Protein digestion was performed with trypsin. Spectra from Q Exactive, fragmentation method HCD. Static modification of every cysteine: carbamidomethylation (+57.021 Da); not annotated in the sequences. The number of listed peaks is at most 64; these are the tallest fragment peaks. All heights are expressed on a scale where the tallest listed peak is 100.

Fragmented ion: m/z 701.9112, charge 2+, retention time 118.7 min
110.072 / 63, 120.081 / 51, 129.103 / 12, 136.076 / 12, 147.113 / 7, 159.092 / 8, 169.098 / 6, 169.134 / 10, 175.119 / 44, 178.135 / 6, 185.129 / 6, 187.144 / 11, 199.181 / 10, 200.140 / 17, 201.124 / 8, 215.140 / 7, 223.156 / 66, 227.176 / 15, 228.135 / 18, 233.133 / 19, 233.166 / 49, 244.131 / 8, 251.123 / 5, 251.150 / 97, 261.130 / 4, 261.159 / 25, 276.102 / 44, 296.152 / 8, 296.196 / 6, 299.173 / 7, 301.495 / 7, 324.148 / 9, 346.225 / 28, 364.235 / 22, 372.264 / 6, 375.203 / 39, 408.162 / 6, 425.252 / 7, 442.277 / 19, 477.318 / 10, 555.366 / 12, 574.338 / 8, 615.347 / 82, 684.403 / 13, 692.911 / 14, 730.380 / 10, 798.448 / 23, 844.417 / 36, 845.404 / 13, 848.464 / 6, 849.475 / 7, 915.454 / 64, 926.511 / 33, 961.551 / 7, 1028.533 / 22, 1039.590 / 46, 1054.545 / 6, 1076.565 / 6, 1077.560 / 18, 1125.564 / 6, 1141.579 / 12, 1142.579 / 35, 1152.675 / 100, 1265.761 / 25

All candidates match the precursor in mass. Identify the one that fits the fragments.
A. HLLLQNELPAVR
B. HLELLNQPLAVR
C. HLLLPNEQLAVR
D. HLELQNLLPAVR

Select A (HLLLQNELPAVR).

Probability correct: 99%
Peak labels: 110.072 (imm H), 169.098 (int. PA), 175.119 (y1), 199.181 (int. LL-CO), 223.156 (a2), 227.176 (int. LL), 251.150 (b2), 346.225 (b3-H2O), 364.235 (b3), 425.252 (y4-NH3), 442.277 (y4), 477.318 (b4), 555.366 (y5), 684.403 (y6), 692.911 (prec-H2O^2), 798.448 (y7), 848.464 (b7), 926.511 (y8), 961.551 (b8), 1039.590 (y9), 1152.675 (y10), 1265.761 (y11)